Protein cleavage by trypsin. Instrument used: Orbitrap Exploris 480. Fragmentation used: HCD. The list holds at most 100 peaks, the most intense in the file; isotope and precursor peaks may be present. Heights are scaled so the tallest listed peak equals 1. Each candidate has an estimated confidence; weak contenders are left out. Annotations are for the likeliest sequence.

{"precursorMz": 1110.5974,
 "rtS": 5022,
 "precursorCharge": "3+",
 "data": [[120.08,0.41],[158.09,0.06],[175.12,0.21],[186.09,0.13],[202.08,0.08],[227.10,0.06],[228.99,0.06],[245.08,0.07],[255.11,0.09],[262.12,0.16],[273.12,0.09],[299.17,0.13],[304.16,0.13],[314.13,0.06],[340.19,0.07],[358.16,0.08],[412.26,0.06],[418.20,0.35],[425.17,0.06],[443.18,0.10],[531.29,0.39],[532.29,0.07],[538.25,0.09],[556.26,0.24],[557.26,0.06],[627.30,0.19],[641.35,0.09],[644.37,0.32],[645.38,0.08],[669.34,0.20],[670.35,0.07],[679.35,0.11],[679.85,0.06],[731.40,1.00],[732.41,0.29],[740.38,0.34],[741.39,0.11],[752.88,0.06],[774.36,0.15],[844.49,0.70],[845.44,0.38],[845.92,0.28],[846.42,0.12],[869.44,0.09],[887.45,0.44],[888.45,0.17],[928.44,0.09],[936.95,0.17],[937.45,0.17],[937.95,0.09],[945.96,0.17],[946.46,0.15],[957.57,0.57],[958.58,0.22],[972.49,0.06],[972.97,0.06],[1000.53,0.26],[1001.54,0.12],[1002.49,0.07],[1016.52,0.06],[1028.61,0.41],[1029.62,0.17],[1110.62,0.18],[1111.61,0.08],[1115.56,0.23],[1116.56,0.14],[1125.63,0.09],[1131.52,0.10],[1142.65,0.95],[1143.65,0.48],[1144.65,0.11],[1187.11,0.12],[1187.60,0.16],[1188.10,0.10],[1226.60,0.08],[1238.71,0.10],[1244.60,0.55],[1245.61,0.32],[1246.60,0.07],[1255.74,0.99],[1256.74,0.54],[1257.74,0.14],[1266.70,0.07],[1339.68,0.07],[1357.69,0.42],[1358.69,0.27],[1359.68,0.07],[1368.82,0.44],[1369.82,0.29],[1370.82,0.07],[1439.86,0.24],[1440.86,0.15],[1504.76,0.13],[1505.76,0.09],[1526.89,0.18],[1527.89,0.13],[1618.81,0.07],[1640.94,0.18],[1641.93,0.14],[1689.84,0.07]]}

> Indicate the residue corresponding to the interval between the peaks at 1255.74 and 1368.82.
The residue matching the gap of 113.08 is leucine or isoleucine (L/I), residue mass 113.08.

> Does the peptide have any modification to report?
No, there is none to report.

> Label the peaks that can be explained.
175.12 y1 +R | 304.16 y2 +E | 418.20 y3 +N | 531.29 y4 +L | 644.37 y5 +L | 731.40 y6 +S | 844.49 y7 +L | 957.57 y8 +L | 1028.61 y9 +A | 1142.65 y10 +N | 1255.74 y11 +L | 1368.82 y12 +I | 1439.86 y13 +A | 1526.89 y14 +S | 1640.94 y15 +N | 340.19 b3 +LPE | 556.26 b5 +SE | 669.34 b6 +L | 740.38 b7 +A | 887.45 b8 +F | 1000.53 b9 +L | 1115.56 b10 +D | 1244.60 b11 +E | 1357.69 b12 +I | 1504.76 b13 +F | 1618.81 b14 +N | 1689.84 b15 +A | 158.09 y1-NH3 | 1125.63 y10-NH3 | 1238.71 y11-NH3 | 538.25 b5-H2O | 869.44 b8-H2O | 1226.60 b11-H2O | 1339.68 b12-H2O | 641.35 a6 | 186.09 internal NA | 202.08 internal NS | 227.10 internal PE | 245.08 internal DE | 255.11 internal ANS-H2O | 262.12 internal FN | 273.12 internal ANS | 299.17 internal LNA | 314.13 internal PES | 358.16 internal LDE | 443.18 internal PESE | 627.30 internal PESELA | 120.08 imm(F) | 532.29 y4 iso1 | 557.26 b5 iso1 | 645.38 y5 iso1 | 670.35 b6 iso1 | 732.41 y6 iso1 | 741.39 b7 iso1 | 888.45 b8 iso1 | 958.58 y8 iso1 | 1001.54 b9 iso1 | 1029.62 y9 iso1 | 1116.56 b10 iso1 | 1143.65 y10 iso1 | 1144.65 y10 iso2 | 1245.61 b11 iso1 | 1246.60 b11 iso2 | 1256.74 y11 iso1 | 1257.74 y11 iso2 | 1358.69 b12 iso1 | 1359.68 b12 iso2 | 1369.82 y12 iso1 | 1370.82 y12 iso2 | 1440.86 y13 iso1 | 1505.76 b13 iso1 | 1527.89 y14 iso1

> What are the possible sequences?
LPESELAFLDEIFNANSAILNALLSLLNER - 95%